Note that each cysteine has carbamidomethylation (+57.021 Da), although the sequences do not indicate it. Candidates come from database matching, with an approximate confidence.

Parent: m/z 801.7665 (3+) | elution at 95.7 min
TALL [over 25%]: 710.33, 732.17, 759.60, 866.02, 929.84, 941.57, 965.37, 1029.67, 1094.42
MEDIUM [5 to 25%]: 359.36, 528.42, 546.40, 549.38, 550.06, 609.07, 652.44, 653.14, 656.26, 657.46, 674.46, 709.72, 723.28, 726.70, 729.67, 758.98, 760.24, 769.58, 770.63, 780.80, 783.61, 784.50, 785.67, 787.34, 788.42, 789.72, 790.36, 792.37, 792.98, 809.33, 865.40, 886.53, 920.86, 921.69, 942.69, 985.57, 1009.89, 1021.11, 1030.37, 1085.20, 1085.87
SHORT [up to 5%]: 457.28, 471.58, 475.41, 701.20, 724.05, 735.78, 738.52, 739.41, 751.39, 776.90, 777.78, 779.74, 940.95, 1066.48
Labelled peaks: 941.57 = y8, 609.07 = y10++ +LR[Label:13C(6)], 652.44 = y11++ +S, 710.33 = y12++ +D, 759.60 = y13++ +V, 865.40 = y15++ +IV, 929.84 = y16++ +Q, 965.37 = y17++ +A, 1029.67 = y18++ +E, 1094.42 = y19++ +E, 546.40 = b5, 674.46 = b6 +Q, 787.34 = b7 +I, 886.53 = b8 +V, 985.57 = b9 +V, 732.17 = b13++, 1085.20 = y19-H2O++, 656.26 = b6-H2O, 723.28 = b13-H2O++ or b13-NH3++, 788.42 = b7 isotope, 942.69 = y8 isotope
ID: TDEEAQIVVDSLR[Label:13C(6)]PYTVQLSK[Label:13C(6)]
Probability correct: 0.99
Mods: a heavy SILAC label on R13 and a heavy SILAC label on K21
Chemical formula: C92[13C]12H171N27O37
Theoretical neutral mass: 2402.2732 Da
Precursor mass error: +1.9 ppm
Bonds covered: 11 of 20
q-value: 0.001
Source protein: Pumilio homology domain family member 4 (PUF4, P25339)
Residues: 662-682
Measured neutral mass: 2402.278 Da

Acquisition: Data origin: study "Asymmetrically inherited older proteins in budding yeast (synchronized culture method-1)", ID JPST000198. Species sampled: Saccharomyces cerevisiae. Sample details: material: mother cells; treatment: alpha-factor synchronization; time: one cell cycle after G1 release; fraction: fraction 3. Enzymatic digestion was performed using trypsin. MS/MS acquired on LTQ Orbitrap. Fragment tolerance: 0.5 m/z.